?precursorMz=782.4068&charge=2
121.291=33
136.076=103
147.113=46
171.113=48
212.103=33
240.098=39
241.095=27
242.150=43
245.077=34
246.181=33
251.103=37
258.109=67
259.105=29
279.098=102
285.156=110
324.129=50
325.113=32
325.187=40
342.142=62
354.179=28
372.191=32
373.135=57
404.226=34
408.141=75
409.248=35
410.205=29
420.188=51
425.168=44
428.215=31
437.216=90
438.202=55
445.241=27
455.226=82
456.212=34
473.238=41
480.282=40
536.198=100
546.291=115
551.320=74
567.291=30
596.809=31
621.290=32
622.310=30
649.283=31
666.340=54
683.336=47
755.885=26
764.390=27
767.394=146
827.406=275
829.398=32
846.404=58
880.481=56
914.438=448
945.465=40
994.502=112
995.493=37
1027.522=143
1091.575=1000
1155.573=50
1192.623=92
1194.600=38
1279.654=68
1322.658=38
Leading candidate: IGNSTPNITDAAYVK
Match confidence: 99%
Lower-ranked matches: -
Modifications: none; Elemental formula: C68H110N18O24; Theoretical neutral mass: 1562.7940 Da; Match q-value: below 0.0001; From protein: Phosphoribosylformylglycinamidine synthase (purL, F0RIM6); Organism: Cellulophaga lytica; Order not fixed by the main ion series: I1-G2, P6-N7
Assignments: 147.113 is y1+, 246.181 is y2+, 409.248 is y3+, 480.282 is y4+, 551.320 is y5+, 666.340 is y6+, 767.394 is y7+, 880.481 is y8+, 1091.575 is y10+, 546.291 is y10++, 1192.623 is y11+, 596.809 is y11++, 1279.654 is y12+, 171.113 is b2+, 285.156 is b3+, 372.191 is b4+, 473.238 is b5+, 1155.573 is b12+, 354.179 is b4-H2O+, 455.226 is b5-H2O+, 456.212 is b5-NH3+, 445.241 is a5+, 212.103 is int PN, 241.095 is int GNS-H2O, 258.109 is int DAA, 259.105 is int GNS, 325.187 is int PNI, 136.076 is imm Y
Probably mixed in: YDEQISPYYAASR, charge 2, m/z 781.87; its peaks: 279.098 is b2+, 404.226 is y4+, 408.141 is b3+, 536.198 is b4+, 567.291 is y5+, 649.283 is b5+, 827.406 is y7+, 914.438 is y8+, 1027.522 is y9+

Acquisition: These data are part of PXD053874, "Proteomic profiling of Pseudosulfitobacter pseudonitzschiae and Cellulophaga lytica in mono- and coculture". The study's record names Cellulophaga lytica and Pseudosulfitobacter pseudonitzschiae. Sample details: material: cells from agar colonies; medium: RMAR agar (1.2% agar). Protein digestion was performed with trypsin. MS2 spectra: HCD, acquired on Orbitrap Exploris 480.